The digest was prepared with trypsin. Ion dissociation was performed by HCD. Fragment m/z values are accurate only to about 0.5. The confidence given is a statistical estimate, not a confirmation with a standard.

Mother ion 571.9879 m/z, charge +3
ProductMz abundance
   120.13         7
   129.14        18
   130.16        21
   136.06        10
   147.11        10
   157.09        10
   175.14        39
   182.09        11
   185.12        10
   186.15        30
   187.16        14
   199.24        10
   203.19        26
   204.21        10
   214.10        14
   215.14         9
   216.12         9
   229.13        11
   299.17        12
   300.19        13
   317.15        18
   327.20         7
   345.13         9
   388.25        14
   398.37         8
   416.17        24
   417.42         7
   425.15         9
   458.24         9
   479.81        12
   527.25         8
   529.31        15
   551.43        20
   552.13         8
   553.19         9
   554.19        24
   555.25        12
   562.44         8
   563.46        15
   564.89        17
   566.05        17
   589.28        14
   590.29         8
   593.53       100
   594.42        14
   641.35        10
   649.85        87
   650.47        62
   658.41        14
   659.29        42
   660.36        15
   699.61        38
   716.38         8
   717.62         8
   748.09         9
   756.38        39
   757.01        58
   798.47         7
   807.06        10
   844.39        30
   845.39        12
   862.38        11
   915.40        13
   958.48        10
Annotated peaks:
147.11	y_1 +K
659.29	y_7
844.39	y_8 +K[Carbamidomethyl]
958.48	y_9 +N
479.81	y_9++
564.89	y_11++ +AV
593.53	y_12++ +G
649.85	y_13++ +L
699.61	y_14++ +V
807.06	y_16++ +TN
203.19	b_2 +TT
317.15	b_3 +N
416.17	b_4 +V
345.13	y_4-NH3
175.14	a_2
529.31	b_5 or y_10++
756.38	b_8 or y_15++
566.05	precursor-H2O+++
660.36	y_7 M+1
845.39	y_8 M+1
Top candidate: TTNVLGAVNK[Carbamidomethyl]PLSSAGK 75%
Neutral mass: 1712.942 Da